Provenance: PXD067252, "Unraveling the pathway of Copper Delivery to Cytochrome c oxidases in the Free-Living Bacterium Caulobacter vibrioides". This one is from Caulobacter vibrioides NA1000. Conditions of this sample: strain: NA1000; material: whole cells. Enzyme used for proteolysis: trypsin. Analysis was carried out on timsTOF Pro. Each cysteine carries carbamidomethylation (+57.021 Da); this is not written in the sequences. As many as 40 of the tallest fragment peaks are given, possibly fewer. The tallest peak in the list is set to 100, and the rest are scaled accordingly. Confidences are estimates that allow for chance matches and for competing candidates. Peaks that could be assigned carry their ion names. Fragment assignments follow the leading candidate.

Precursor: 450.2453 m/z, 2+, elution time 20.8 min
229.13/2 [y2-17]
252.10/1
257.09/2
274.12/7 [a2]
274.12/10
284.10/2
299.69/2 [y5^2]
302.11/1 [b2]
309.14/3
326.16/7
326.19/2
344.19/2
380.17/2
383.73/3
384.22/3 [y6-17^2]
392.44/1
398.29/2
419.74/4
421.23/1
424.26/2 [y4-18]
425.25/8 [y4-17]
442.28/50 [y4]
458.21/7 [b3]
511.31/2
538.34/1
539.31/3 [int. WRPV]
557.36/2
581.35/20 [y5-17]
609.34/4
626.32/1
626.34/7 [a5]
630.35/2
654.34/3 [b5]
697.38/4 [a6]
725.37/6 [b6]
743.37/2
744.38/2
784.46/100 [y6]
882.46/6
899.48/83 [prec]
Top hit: DWRPVAR
P(correct): 99%
Formula: C40H62N14O10
Bond coverage: 5 of 6
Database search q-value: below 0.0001
Stretches of unproven order: P4-V5